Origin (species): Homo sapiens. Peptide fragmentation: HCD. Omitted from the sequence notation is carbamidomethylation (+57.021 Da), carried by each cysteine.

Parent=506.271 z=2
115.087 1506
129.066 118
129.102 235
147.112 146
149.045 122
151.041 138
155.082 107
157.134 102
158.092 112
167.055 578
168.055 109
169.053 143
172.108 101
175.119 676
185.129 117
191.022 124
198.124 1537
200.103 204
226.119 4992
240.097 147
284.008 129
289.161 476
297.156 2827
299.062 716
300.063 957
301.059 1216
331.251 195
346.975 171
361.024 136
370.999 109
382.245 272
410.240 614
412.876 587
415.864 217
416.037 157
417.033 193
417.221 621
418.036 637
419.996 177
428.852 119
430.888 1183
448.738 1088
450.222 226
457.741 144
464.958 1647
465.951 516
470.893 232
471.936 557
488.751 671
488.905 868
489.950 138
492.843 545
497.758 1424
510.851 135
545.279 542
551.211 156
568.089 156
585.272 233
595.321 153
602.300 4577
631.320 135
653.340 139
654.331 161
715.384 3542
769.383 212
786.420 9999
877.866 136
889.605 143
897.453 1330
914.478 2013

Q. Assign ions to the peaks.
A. int AL-CO 157.134 | y1-NH3 158.092 | int QA-CO 172.108 | y1 175.119 | int AL 185.129 | a2 198.124 | int QA 200.103 | b2 226.119 | y2 289.161 | b3 297.156 | a4 382.245 | b4 410.240 | y3 417.221 | y8²⁺ 457.741 | precursor-NH3²⁺ 497.758 | y4 545.279 | y5-NH3 585.272 | b6 595.321 | y5 602.300 | y6 715.384 | y7 786.420 | y8-NH3 897.453 | y8 914.478

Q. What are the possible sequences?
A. PQALGQQNR
Chance of being right: 99%

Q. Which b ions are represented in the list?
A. b2, b3, b4 and b6.

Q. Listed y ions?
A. y1, y2, y3, y4, y5, y6, y7 and y8.

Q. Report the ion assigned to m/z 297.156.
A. The peak at m/z 297.156 comes from b3, that is, the first 3 residues (PQA), charge 1+.